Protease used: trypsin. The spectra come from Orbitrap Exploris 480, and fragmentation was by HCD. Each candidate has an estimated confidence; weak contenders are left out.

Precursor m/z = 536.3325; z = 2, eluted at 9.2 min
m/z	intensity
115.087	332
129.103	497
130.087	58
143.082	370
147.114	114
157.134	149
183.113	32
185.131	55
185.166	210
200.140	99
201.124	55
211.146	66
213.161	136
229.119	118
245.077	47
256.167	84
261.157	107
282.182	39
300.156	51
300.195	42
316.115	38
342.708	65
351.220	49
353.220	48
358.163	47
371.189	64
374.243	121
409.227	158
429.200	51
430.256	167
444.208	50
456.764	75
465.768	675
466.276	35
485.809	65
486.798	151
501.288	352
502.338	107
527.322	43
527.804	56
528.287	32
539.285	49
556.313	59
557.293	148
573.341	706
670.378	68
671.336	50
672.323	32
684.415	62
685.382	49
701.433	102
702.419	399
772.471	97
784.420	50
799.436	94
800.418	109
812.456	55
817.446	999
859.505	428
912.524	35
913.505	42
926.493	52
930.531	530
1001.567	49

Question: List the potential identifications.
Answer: VLSAKPLSRT, high, 99%

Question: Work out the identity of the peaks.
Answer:
185.166: a2
213.161: b2
282.182: b3-H2O
300.195: b3
342.708: y6-NH3^2+
351.220: y6^2+
353.220: b4-H2O
430.256: y8^2+
486.798: y9^2+
527.322: precursor-H2O^2+
556.313: y5-NH3
573.341: y5
684.415: y6-NH3
701.433: y6
772.471: y7
859.505: y8
Probable second peptide in the scan: AALDEAKLNK, charge 2, m/z 536.81; its peaks: b2 143.082, y1 147.114, b3 256.167, y2 261.157, y3 374.243, y4 502.338, y6 702.419, b8 812.456, y7 817.446, b9 926.493, y8 930.531, y9 1001.567